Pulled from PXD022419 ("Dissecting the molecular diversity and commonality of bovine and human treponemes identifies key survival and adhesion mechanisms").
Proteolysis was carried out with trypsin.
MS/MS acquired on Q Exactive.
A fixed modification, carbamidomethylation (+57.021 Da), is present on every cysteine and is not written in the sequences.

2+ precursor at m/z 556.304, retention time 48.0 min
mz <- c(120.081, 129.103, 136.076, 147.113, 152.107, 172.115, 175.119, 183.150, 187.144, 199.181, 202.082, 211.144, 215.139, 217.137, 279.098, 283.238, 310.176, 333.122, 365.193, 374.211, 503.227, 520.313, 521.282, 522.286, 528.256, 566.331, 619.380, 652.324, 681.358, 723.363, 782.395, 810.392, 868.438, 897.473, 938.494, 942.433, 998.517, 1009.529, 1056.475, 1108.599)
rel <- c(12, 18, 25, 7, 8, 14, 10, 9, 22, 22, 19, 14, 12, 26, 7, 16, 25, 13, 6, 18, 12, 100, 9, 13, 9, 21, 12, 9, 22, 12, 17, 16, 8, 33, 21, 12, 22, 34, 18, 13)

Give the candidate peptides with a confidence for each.
LTDYVPLYK
How sure: 0.99

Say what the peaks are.
y(1) (147.113) | y(2) (310.176) | y(4) (520.313) | y(5) (619.380) | y(7) (897.473) | y(8) (998.517) | b(2) (215.139) | y(1)-H2O (129.103) | a(2) (187.144) | imm Y (136.076)
Likely co-fragmented peptide: MIINHNMSAMFAQR (3+), giving y(1) (175.119) | y(4) (521.282) | y(5) (652.324) | b(6) (723.363) | y(7) (810.392)